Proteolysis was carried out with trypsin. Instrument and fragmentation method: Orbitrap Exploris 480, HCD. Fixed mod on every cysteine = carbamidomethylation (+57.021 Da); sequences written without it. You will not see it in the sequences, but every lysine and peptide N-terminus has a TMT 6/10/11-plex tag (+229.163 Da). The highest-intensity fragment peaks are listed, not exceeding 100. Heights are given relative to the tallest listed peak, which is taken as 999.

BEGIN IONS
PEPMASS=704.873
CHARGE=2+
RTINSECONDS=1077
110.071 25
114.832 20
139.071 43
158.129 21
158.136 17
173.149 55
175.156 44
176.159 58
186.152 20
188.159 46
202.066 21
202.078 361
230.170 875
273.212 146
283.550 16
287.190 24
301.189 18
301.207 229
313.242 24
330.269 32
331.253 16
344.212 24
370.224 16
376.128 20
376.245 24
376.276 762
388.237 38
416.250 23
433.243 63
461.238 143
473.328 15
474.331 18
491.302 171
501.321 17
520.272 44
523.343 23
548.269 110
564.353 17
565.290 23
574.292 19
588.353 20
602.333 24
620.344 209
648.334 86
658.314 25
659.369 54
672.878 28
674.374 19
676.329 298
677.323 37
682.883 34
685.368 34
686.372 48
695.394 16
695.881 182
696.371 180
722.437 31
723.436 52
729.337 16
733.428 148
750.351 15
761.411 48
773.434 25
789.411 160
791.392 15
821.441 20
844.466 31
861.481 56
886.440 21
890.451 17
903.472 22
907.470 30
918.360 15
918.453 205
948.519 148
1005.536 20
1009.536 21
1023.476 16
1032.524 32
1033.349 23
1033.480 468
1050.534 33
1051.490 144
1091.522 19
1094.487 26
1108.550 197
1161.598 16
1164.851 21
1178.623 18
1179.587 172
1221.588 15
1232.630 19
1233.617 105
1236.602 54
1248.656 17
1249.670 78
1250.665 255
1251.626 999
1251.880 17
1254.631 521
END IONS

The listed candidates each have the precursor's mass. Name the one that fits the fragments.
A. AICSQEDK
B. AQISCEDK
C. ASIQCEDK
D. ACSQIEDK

D, peptide ACSQIEDK.

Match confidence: 90%
Fragment assignments: 376.276 y1; 491.302 y2; 620.344 y3; 733.428 y4; 861.481 y5; 948.519 y6; 1108.550 y7; 301.207 b1; 461.238 b2; 548.269 b3; 676.329 b4; 789.411 b5; 918.453 b6; 1033.480 b7; 602.333 y3-H2O; 844.466 y5-NH3; 1091.522 y7-NH3; 658.314 b4-H2O; 273.212 a1; 433.243 a2; 520.272 a3; 648.334 a4; 761.411 a5; 696.371 p-NH3²⁺; 376.128 internal-CSQ; 230.170 tag ion